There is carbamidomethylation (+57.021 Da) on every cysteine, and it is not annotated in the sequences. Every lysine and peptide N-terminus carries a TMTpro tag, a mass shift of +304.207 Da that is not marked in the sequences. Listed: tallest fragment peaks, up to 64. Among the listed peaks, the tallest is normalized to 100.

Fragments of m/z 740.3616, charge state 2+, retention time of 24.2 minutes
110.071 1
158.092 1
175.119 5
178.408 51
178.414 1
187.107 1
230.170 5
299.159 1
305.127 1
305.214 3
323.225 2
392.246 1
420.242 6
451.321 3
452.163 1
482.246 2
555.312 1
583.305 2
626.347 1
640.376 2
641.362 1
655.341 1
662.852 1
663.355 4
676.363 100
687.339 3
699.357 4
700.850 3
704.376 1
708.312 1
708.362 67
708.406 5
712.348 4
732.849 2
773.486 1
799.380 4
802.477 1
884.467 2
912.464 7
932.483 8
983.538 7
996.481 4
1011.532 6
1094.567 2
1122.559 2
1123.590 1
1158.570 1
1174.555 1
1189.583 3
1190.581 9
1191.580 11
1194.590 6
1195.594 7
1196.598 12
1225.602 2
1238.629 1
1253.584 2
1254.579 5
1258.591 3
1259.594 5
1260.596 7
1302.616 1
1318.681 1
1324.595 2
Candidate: DYESLVM(ox)M(ox)R
Probability: 0.90
Modifications: oxidation on M7 and oxidation on M8 | Molecular formula: C56[13C]7H103N13[15N]2O21S2 | Bond coverage: 8 of 8 | Precursor neutral mass: 1478.709 Da | Residues the ladder does not order: none
Peaks accounted for: 708.36 precursor-CH4SO++; 983.54 a6; 912.46 b5; 1011.53 b6; 420.24 b1; 175.12 y1; 996.48 y8-CH4SO; 799.38 b4; 712.35 b3; 305.21 tag ion; 884.47 a5; 583.31 b2; 1094.57 b7-CH4SO; 704.38 y6-CH4SO; 555.31 a2; 452.16 y3-NH3; 392.25 a1; 1158.57 b7; 305.13 y2-NH3; 158.09 y1-NH3

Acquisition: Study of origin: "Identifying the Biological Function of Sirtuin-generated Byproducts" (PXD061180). Sample organism: Homo sapiens. Conditions of this sample: strain: HCT116; material: cell lysate; extract: soluble fraction after 48-58 °C heat gradient; multiplexed treatments: water control, O-acetyl-ADP-ribose, ADP-ribose, nicotinamide, NAD, AMP (1 mM each). Digestion was done with trypsin. Acquisition: HCD on Orbitrap Fusion Lumos.